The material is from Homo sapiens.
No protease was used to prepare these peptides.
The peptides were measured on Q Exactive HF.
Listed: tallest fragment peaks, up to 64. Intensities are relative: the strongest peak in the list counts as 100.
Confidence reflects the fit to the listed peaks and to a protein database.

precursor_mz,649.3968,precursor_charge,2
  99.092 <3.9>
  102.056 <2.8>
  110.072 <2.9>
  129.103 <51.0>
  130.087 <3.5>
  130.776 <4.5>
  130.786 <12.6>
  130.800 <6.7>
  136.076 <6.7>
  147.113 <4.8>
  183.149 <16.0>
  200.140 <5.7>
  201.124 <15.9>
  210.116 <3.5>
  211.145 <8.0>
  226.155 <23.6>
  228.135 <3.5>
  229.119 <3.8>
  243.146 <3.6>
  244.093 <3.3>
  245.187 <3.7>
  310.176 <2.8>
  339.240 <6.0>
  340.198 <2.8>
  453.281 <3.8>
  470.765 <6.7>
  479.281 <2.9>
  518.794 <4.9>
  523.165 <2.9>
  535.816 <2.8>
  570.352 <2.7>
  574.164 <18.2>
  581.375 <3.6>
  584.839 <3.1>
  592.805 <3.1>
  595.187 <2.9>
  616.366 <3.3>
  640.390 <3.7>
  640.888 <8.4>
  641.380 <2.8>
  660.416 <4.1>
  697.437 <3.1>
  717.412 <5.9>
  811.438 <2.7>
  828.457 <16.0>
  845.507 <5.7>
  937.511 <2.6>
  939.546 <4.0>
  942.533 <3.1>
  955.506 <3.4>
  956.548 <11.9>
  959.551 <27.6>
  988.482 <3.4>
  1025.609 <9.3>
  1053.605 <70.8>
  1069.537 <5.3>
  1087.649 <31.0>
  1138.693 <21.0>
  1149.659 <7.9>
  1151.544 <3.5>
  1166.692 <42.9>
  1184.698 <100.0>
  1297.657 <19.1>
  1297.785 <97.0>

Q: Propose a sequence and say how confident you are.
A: IPKNKTKENIL, probability 0.99

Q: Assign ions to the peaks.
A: 102.056 imm E, 183.149 a2, 200.140 internal NI-28, 211.145 b2, 226.155 internal PK, 228.135 internal NI, 243.146 internal KN, 244.093 internal EN, 245.187 y2, 339.240 b3, 340.198 internal PKN, 453.281 b4, 518.794 b9-17^2+, 535.816 y9-17^2+, 581.375 b5, 616.366 y5, 640.390 prec-18^2+, 640.888 prec-17^2+, 697.437 internal PKNKTK, 717.412 y6, 845.507 y7, 942.533 y8-17, 959.551 y8, 1025.609 a9, 1053.605 b9, 1087.649 y9, 1138.693 a10, 1149.659 b10-17, 1166.692 b10, 1184.698 y10, 1297.785 prec

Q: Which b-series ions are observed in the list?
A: b2, b3, b4, b5, b9 and b10.

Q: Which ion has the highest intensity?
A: That's y10 at m/z 1184.698, in other words the last 10 residues (PKNKTKENIL), charge 1+.

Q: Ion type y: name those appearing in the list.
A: y2, y5, y6, y7, y8, y9 and y10.

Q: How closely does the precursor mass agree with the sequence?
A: Referenced to the computed m/z of 649.3955, the error is +1.9 ppm.